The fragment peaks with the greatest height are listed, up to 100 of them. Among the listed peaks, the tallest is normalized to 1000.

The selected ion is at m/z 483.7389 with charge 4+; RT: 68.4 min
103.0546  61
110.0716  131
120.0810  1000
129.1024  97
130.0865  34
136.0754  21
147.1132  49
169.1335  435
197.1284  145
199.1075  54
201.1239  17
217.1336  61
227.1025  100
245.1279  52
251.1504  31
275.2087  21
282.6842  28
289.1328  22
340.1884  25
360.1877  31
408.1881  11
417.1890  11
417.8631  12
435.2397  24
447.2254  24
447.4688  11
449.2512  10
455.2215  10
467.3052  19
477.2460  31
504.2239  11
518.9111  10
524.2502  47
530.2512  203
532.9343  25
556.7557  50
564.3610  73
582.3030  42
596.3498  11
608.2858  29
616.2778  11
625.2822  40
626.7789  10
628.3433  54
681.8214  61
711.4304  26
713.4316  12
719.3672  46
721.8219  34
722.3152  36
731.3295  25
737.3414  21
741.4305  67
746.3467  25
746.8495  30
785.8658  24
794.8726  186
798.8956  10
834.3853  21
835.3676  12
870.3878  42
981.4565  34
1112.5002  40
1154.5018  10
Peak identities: 110.0716 = imm H; 120.0810 = imm F; 129.1024 = y1-H2O; 130.0865 = y1-NH3; 147.1132 = y1; 169.1335 = internal-PV-CO; 197.1284 = internal-PV; 199.1075 = internal-PE-CO; 217.1336 = a2; 227.1025 = internal-PE; 245.1279 = b2; 251.1504 = internal-LH; 275.2087 = y2; 289.1328 = internal-C[+57.0215]K; 340.1884 = internal-PEL; 360.1877 = y5(2+); 417.1890 = y9(3+); 435.2397 = y3; 477.2460 = internal-PELH; 530.2512 = y12(3+); 556.7557 = y8(2+); 582.3030 = y4; 608.2858 = internal-PELHM; 616.2778 = y9-H2O(2+); 625.2822 = y9(2+); 681.8214 = y10(2+); 719.3672 = y5; 737.3414 = y11-H2O(2+); 746.3467 = y11(2+); 746.8495 = y11(2+)+i; 785.8658 = y12-H2O(2+); 794.8726 = y12(2+); 834.3853 = y6; 981.4565 = y7; 1112.5002 = y8
Top hit: FPVPELHMFDHFC[+57.0215]KK, probability 99%
Molecular formula: C91H130N22O21S2
Theoretical neutral mass: 1930.9222 Da
Mass error: +2.2 ppm
Explained intensity: 81%
Backbone bonds with an ion: 13 of 14
From protein: Zinc finger protein 592 (ZNF592, Q92610)
Precursor neutral mass: 1930.926 Da

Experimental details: Organism of origin: Homo sapiens. Conditions of this sample: extract: whole proteome; method: triplex SILAC (light/medium/heavy), basic reversed-phase fractionation, Q Exactive; silac mix: light lenalidomide 1 uM, medium lenalidomide 10 uM, heavy DMSO; fraction: 04. Digestion protease: trypsin. Which fragmentation method? HCD.